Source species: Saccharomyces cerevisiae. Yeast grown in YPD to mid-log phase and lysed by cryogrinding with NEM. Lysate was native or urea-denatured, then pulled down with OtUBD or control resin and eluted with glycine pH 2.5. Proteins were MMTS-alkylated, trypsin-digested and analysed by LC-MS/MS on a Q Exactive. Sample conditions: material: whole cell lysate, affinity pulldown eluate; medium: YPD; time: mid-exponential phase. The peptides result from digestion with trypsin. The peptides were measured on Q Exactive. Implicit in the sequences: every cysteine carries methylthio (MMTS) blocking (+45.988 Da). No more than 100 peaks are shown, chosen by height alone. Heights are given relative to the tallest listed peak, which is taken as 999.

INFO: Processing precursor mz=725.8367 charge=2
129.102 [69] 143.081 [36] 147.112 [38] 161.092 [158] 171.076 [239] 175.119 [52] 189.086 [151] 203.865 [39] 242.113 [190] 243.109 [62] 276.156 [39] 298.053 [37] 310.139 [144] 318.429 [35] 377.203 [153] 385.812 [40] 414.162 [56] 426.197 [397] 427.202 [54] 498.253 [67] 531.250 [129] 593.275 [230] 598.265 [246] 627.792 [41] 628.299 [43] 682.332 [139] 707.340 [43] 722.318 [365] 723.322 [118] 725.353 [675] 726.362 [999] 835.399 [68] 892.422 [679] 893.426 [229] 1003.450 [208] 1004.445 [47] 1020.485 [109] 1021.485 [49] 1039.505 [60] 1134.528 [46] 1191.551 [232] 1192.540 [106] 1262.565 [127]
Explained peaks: 147.11 [y1 +K] | 276.16 [y2 +E] | 377.20 [y3 +T] | 593.28 [y5 +SE] | 722.32 [y6 +E] | 835.40 [y7 +I] | 892.42 [y8 +G] | 1020.49 [y9 +Q] | 1134.53 [y10 +N] | 1191.55 [y11 +G] | 1262.57 [y12 +A] | 189.09 [b2 +TS] | 129.10 [y1-18] | 1003.45 [y9-17] | 171.08 [b2-18] | 242.11 [b3-18] | 414.16 [b5-17] | 598.27 [b7-18] | 161.09 [a2] | 243.11 [internal NQ] | 723.32 [y6 isotope] | 893.43 [y8 isotope] | 1004.45 [y9-17 isotope] | 1021.49 [y9 isotope]
Shortlist:
1) TSAGNQGIESETEK	0.99
Theoretical neutral mass: 1449.6583 Da; Matched intensity: 55%; Protein match: Transcriptional regulatory protein SIN3 (SIN3, P22579); Position in protein: 1474-1487; Precursor neutral mass: 1449.659 Da; Order not shown by the fragments: T1-S2, S10-E11